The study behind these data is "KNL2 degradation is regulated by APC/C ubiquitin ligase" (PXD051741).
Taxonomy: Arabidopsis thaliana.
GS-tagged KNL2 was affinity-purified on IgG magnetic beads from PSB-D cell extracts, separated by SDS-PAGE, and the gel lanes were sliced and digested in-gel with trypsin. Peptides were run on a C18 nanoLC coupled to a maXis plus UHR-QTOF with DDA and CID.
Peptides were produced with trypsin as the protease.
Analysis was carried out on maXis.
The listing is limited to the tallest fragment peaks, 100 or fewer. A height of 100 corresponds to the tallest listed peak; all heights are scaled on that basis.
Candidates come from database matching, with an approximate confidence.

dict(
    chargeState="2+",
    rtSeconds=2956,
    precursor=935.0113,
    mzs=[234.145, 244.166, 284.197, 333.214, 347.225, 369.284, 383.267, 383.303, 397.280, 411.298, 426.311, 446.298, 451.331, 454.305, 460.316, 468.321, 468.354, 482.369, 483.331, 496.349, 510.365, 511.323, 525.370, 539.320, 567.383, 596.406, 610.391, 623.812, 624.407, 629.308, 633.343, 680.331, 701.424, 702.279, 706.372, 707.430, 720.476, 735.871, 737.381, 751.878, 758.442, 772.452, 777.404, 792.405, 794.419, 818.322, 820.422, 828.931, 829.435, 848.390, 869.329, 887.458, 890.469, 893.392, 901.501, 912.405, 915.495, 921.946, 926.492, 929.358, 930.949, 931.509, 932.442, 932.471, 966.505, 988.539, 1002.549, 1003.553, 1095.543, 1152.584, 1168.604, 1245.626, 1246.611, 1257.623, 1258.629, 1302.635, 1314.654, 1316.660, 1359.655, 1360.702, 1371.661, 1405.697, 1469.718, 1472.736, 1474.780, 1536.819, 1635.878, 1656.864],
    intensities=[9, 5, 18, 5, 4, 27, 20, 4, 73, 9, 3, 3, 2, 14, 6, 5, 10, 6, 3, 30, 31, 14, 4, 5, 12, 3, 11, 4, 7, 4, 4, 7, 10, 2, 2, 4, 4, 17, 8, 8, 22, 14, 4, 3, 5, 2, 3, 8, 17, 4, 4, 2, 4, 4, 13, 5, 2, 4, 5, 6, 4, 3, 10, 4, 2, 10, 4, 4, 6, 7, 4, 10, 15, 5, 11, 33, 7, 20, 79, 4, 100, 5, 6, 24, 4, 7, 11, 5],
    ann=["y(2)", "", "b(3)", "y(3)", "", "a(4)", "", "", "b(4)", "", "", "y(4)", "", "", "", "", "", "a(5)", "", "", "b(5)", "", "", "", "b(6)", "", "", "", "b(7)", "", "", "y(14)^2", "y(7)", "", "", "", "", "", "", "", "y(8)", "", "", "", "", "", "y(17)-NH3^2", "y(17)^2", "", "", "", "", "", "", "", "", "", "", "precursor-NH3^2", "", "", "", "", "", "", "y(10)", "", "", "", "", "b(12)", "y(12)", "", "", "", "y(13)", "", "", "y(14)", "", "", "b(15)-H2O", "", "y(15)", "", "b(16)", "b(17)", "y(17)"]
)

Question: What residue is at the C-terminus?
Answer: Lysine, written K.

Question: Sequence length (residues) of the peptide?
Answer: The peptide has 19 residues.

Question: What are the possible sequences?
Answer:
1) IVALIGGPC(cam)TEGPGTIVSK	very high

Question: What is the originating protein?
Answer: Protein transport protein SEC23 E (SEC23E, Q9LUG1), residues 289 to 307 (shared; other genes: 3).

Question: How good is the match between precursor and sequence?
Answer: Against the calculated m/z of 935.0111, the error is +0.2 ppm.